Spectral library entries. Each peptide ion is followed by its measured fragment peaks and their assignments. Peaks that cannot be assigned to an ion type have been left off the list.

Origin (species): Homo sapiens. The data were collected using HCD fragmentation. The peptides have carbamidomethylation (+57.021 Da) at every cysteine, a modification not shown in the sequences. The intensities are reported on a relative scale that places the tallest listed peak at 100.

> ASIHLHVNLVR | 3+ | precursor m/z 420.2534
850.529; 51 y7,
737.444; 100 y6,
659.370; 15 b6,
631.369; 7 a6,
600.385; 64 y5,
594.356; 20 y10 2+,
550.841; 14 y9 2+,
522.306; 11 b5,
501.317; 84 y4,
494.298; 63 y8 2+,
484.288; 11 y4-NH3,
451.265; 4 int(SIHL),
425.768; 20 y7 2+,
409.222; 4 b4,
396.574; 10 y10 3+,
388.212; 3 int(HLH),
387.274; 22 y3,
381.228; 6 a4,
369.226; 28 y6 2+,
367.562; 4 y9 3+,
364.235; 12 int(IHL),
338.184; 19 int(SIH),
329.868; 18 y8 3+,
327.203; 3 int(VNL),
320.172; 11 int(SIH-H2O),
274.189; 8 y2,
257.162; 3 y2-NH3,
251.152; 73 int(IH),
223.156; 38 int(IH-CO),
175.120; 31 y1,
159.077; 13 b2,
158.093; 4 y1-NH3,
131.082; 15 a2,
110.072; 48 imm. H
Conf.: 0.99

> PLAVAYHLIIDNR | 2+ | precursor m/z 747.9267
1284.692; 25 y11,
1213.653; 12 y10,
1114.588; 53 y9,
1043.557; 27 y8,
880.508; 52 y7,
743.438; 27 y6,
630.354; 30 y5,
607.340; 8 y10 2+,
452.287; 22 b5,
381.249; 11 b4,
353.255; 9 a4,
289.162; 100 y2,
282.181; 79 b3,
227.176; 21 int(LI),
211.144; 41 b2,
199.180; 38 int(LI-CO),
183.149; 48 a2,
175.119; 35 y1,
136.076; 48 imm. Y,
110.072; 47 imm. H
Conf.: 0.99

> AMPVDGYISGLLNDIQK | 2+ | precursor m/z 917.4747
1435.730; 49 y13,
1320.713; 32 y12,
1100.633; 68 y10,
987.541; 100 y9,
900.512; 37 y8,
843.486; 7 y7,
816.434; 85 y15 2+,
730.406; 25 y6,
713.384; 6 y6-NH3,
645.323; 27 int(PVDGYI),
617.323; 22 y5,
532.241; 26 int(PVDGY),
503.287; 7 y4,
388.255; 8 y3,
369.176; 7 int(PVDG),
343.159; 8 int(LND),
336.120; 6 int(DGY),
312.154; 79 int(PVD),
300.138; 6 b3,
275.170; 8 y2,
258.144; 12 y2-NH3,
257.161; 5 y2-H2O,
242.150; 8 int(IQ),
201.123; 12 int(IS),
197.129; 22 int(PV),
175.089; 7 a2,
173.129; 4 int(IS-CO),
169.133; 56 int(PV-CO),
147.113; 19 y1,
136.076; 10 imm. Y,
130.087; 6 y1-NH3,
129.102; 28 y1-H2O
Conf.: 0.99

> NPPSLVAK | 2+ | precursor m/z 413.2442
711.439; 5 y7,
614.386; 100 y6,
596.378; 3 y6-H2O,
565.334; 2 int(PPSLVA),
517.334; 17 y5,
494.295; 3 int(PPSLV),
468.281; 4 int(PSLVA),
430.302; 6 y4,
404.733; 2 p-NH3 2+,
404.236; 2 p-H2O 2+,
397.247; 10 int(PSLV),
395.228; 3 int(PPSL),
356.223; 37 y7 2+,
317.218; 8 y3,
307.696; 24 y6 2+,
298.176; 11 int(PSL),
292.128; 2 b3-NH3,
291.145; 1 b3-H2O,
280.165; 5 int(PSL-H2O),
218.149; 13 y2,
212.103; 8 b2,
201.123; 2 y2-NH3,
200.138; 2 y2-H2O,
195.076; 4 b2-NH3,
185.092; 3 int(PS),
184.108; 25 a2,
167.081; 3 int(PS-H2O),
147.113; 11 y1,
130.086; 6 y1-NH3,
129.102; 11 y1-H2O
Conf.: 0.99

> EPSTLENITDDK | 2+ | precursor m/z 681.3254
1135.536; 34 y10,
1048.515; 23 y9,
947.464; 57 y8,
834.380; 100 y7,
816.365; 12 y7-H2O,
705.345; 44 y6,
616.802; 9 y11 2+,
591.295; 20 y5,
510.259; 11 b5-H2O,
478.215; 70 y4,
397.173; 38 b4-H2O,
377.166; 27 y3,
262.140; 44 y2,
243.135; 9 int(LE),
227.103; 13 b2,
217.082; 10 int(TD),
215.139; 9 int(TL),
209.091; 44 b2-H2O,
199.108; 11 a2,
189.087; 25 int(ST),
161.093; 43 int(ST-CO),
147.113; 28 y1,
130.086; 8 y1-NH3,
129.103; 34 y1-H2O,
102.055; 40 a1
Conf.: 0.99